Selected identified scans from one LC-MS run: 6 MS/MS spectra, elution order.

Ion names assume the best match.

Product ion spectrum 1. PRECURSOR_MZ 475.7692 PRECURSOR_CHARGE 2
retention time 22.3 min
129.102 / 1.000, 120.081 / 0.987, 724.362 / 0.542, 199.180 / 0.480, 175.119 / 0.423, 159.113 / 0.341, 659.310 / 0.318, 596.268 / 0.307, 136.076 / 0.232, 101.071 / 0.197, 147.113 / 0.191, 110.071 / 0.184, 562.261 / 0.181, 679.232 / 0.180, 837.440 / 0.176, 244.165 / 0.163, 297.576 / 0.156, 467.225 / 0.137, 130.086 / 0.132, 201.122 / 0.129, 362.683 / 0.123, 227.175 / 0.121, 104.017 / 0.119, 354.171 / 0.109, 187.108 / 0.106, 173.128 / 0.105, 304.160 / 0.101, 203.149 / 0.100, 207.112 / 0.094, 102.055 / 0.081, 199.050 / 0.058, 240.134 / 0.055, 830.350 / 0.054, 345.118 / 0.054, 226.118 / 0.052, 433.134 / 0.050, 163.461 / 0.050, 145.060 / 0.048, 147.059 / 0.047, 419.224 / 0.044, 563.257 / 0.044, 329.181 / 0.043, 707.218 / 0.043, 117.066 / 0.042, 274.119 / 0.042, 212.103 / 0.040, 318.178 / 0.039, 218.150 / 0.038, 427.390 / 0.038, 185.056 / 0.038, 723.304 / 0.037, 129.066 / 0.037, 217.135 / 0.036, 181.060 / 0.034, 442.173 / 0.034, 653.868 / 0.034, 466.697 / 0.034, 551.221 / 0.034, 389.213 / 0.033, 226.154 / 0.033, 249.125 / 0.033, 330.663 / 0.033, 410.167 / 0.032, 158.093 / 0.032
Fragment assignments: 175.12 y1, 304.16 y2, 467.23 y3, 596.27 y4, 724.36 y5, 362.68 y5++, 837.44 y6, 419.22 y6++, 227.18 b2, 158.09 y1-NH3, 354.17 y5-NH3++, 199.18 a2, 102.06 immonium E, 136.08 immonium Y
Plausible peptides:
  IIKEYER (confidence 0.99)

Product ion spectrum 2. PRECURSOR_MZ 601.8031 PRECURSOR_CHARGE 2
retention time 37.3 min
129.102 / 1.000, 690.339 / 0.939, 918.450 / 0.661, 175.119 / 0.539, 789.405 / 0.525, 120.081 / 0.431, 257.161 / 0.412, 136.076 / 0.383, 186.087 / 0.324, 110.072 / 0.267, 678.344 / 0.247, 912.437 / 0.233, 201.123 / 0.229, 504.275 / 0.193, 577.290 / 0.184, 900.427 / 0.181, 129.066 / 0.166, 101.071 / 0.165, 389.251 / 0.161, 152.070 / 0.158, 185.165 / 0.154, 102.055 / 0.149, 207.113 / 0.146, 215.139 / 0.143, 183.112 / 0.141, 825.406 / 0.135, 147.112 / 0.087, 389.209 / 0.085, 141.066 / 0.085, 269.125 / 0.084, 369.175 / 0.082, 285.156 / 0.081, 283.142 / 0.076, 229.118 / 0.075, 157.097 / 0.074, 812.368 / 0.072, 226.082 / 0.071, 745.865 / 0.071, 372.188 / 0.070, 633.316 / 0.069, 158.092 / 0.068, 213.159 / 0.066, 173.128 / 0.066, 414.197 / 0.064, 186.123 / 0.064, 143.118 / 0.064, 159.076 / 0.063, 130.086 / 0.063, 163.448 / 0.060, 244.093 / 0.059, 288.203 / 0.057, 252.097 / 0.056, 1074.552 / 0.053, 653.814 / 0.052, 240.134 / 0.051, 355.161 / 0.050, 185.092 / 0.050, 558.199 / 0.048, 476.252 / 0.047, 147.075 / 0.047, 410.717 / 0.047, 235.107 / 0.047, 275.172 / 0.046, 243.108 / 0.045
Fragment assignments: 175.12 y1, 288.20 y2, 389.25 y3, 504.28 y4, 633.32 y5, 690.34 y6, 789.41 y7, 918.45 y8, 1074.55 y10, 129.07 b2, 186.09 b3, 285.16 b4, 414.20 b5, 101.07 a2, 158.09 a3, 257.16 a4, 102.06 immonium E
Plausible peptides:
  AGGVEVGEDTIR (confidence 0.99)

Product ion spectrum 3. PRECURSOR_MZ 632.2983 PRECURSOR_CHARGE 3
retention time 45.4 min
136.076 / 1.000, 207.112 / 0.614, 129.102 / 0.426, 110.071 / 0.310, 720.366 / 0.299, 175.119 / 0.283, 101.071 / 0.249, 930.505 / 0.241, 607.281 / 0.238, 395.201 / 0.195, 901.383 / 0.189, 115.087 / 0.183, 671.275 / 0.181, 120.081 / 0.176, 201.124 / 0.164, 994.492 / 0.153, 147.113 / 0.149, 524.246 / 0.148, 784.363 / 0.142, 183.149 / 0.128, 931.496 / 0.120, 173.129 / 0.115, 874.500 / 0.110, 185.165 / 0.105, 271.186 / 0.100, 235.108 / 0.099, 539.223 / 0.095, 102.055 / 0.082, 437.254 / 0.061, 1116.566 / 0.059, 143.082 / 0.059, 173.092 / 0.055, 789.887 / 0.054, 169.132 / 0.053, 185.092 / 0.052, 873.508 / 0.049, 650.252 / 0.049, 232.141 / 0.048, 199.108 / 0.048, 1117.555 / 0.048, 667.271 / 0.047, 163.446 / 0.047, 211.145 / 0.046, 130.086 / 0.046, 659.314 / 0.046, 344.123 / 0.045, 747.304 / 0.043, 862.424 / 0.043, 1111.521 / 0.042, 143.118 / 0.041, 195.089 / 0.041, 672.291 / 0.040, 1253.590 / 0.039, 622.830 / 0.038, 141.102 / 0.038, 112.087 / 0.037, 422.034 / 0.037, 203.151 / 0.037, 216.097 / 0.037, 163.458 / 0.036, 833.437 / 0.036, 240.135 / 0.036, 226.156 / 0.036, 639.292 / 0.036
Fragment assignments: 175.12 y1, 232.14 y2, 395.20 y3, 524.25 y4, 671.28 y5, 784.36 y6, 994.49 y8, 659.31 y11++, 235.11 b2, 901.38 b8, 1111.52 b10, 607.28 y5-CH4SO, 720.37 y6-CH4SO, 930.51 y8-CH4SO, 1116.57 y10-CH4SO, 207.11 a2, 183.15 internal PL-CO, 195.09 internal HG, 211.15 internal PL, 216.10 internal QS, 101.07 immonium Q, 102.06 immonium E, 110.07 immonium H, 112.09 immonium R-NH3, 136.08 immonium Y
Plausible peptides:
  AYQSQHGEPLLM(+15.99)EYGR (confidence 0.99)

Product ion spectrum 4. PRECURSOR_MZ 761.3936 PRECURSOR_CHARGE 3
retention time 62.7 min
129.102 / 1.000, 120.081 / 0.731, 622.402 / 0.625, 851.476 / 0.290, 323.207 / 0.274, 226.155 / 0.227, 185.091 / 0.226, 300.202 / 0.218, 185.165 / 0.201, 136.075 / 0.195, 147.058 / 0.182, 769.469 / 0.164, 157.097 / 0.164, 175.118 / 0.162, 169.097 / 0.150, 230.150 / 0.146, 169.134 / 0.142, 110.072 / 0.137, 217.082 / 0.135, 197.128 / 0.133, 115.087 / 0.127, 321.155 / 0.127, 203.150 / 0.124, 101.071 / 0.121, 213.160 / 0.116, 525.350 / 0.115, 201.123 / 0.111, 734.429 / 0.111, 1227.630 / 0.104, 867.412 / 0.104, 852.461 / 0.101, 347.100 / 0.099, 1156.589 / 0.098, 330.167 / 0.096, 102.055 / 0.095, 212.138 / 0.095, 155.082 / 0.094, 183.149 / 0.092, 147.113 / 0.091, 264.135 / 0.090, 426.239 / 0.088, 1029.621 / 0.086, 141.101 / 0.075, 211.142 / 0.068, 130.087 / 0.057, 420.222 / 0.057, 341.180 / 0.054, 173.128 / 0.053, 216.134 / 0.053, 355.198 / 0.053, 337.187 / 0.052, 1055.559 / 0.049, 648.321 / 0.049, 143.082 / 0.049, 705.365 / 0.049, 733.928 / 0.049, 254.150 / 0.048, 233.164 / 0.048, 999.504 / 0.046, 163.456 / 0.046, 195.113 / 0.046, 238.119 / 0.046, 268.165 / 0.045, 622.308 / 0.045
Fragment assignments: 147.11 y1, 851.48 y8, 426.24 y8++, 1055.56 y10, 1156.59 y11, 1227.63 y12, 143.08 b2, 129.10 y1-H2O, 130.09 y1-NH3, 115.09 a2, 268.17 internal PVA, 347.10 internal GC[+71.0371]D, 355.20 internal PVAS, 101.07 immonium Q, 110.07 immonium H, 120.08 immonium F
Plausible peptides:
  AAGC[+71.0371]DIPVASVATGFPAGQTHLK (confidence 0.90)

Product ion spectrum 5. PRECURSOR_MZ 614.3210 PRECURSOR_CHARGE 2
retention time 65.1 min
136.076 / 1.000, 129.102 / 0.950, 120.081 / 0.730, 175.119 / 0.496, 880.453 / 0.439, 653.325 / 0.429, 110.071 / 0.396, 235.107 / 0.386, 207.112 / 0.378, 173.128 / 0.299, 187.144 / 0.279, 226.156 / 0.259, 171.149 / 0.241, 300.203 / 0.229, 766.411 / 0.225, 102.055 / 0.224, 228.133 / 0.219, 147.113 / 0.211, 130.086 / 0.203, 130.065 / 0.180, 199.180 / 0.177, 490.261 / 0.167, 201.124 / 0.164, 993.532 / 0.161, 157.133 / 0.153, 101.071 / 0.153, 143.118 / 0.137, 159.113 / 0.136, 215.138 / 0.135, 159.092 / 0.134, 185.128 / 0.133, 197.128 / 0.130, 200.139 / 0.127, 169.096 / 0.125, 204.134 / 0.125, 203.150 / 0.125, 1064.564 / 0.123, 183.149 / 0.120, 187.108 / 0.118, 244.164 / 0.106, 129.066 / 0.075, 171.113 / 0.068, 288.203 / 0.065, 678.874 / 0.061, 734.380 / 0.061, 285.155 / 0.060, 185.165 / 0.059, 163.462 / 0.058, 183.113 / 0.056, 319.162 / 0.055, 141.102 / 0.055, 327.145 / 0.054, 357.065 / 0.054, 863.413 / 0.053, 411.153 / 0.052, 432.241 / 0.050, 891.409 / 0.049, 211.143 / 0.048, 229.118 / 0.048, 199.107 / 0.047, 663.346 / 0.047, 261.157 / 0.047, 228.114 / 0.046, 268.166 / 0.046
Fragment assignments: 175.12 y1, 490.26 y4, 653.33 y5, 766.41 y6, 880.45 y7, 993.53 y8, 1064.56 y9, 235.11 b2, 863.41 y7-NH3, 207.11 a2, 136.08 immonium Y
Plausible peptides:
  YAINIYLSDR (confidence 0.99)

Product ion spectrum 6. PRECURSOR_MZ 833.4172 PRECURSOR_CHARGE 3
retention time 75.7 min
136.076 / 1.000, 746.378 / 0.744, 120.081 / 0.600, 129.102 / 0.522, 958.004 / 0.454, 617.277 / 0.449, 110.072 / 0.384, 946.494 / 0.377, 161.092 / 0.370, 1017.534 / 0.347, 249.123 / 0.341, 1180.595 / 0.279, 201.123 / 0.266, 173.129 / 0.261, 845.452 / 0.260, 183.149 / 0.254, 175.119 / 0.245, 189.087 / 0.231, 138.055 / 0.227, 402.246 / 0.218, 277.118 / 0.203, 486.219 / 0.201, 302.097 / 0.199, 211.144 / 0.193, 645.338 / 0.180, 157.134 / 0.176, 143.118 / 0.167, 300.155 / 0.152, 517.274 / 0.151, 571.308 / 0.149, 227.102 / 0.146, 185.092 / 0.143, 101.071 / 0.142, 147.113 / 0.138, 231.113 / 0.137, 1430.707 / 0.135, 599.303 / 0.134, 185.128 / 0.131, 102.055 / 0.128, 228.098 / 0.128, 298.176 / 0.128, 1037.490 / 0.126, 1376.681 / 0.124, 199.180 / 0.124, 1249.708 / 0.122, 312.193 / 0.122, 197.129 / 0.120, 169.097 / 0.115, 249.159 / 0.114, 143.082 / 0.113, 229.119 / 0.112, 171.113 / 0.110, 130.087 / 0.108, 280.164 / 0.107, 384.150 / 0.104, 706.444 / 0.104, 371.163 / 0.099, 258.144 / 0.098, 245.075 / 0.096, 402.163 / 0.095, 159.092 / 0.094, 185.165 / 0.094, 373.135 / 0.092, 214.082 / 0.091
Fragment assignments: 175.12 y1, 402.25 y3, 517.27 y4, 645.34 y5, 746.38 y6, 845.45 y7, 946.49 y8, 1017.53 y9, 1180.60 y10, 185.13 b2, 300.16 b3, 486.22 b5, 599.30 b6, 157.13 a2, 571.31 a6, 302.10 internal DEG, 312.19 internal PIT, 101.07 immonium Q, 102.06 immonium E, 136.08 immonium Y
Plausible peptides:
  ALDEGIPITSASYYATVTQDQVR (confidence 0.99)

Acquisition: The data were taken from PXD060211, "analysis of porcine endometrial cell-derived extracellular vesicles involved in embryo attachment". The sample originates from Sus scrofa domesticus. EVs isolated from serum-free conditioned medium of primary endometrial cells; proteins separated by 12.5% SDS-PAGE, in-gel trypsin digestion; nano-RP C18 LC (100 min gradient) on Q Exactive Plus, DDA; emPAI quantification. Conditions of this sample: strain: primary endometrial cells; material: extracellular vesicles from cell culture medium; medium: DMEM without fetal bovine serum. Enzyme used for proteolysis: trypsin.